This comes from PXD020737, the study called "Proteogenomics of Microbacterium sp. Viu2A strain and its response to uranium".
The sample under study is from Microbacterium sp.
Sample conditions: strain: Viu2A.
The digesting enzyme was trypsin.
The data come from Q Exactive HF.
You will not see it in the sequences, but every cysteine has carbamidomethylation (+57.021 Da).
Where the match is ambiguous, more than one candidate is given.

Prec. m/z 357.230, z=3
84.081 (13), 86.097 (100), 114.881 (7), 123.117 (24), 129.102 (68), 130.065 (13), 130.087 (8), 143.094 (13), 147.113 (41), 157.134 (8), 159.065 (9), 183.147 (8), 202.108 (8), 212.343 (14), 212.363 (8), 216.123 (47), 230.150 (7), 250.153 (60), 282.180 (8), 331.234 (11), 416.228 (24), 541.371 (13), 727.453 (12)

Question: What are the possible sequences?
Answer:
1. LTKWPIAIK (99%)

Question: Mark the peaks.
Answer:
84.081: imm(K-NH3)
86.097: imm(L/I)
129.102: y(1)-H2O
130.087: y(1)-NH3
147.113: y(1)
282.180: internal PIA
331.234: y(3)
416.228: internal TKW
541.371: y(5)
727.453: y(6)

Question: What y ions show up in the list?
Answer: y1, y3, y5 and y6.